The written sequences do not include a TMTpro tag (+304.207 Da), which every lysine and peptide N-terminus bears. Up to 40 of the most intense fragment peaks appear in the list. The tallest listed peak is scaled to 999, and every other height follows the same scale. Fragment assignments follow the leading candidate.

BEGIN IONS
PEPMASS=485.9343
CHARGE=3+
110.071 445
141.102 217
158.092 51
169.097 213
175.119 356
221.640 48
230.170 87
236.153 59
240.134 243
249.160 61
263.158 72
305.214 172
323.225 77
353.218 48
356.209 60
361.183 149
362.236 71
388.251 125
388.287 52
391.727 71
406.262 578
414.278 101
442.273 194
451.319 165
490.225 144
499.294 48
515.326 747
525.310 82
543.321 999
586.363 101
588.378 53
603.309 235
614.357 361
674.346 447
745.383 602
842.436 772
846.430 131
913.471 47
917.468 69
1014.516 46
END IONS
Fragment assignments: {"y1 +R": 175.119, "y7": 846.430, "y8 +A": 917.468, "y9 +P": 1014.516, "b1 +H": 442.273, "b1^2+": 221.640, "y1-NH3": 158.092, "a1": 414.278, "immonium H": 110.071, "whole tag": 305.214}
Proposed peptide: HPASEEVNLR [strong, 90%]
PTMs: only the fixed ones | Elemental formula: C56[13C]7H103N17[15N]2O20 | Monoisotopic mass: 1454.7802 Da | Mass error: +0.6 ppm | Matched intensity: 19% | Protein's organism: Mus musculus | Measured neutral mass: 1454.781 Da | Order not fixed by the main ion series: S4-L9

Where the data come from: The biological material was derived from Mus musculus. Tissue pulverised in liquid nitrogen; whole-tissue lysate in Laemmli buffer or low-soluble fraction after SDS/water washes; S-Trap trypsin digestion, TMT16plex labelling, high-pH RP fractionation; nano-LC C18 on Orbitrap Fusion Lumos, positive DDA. Conditions of this sample: strain: C57BL/6J; genotype: wild type; mixed in run: ages 6, 15, 24 and 30 months. The proteins underwent trypsin digestion. Acquisition instrument: Orbitrap Fusion Lumos.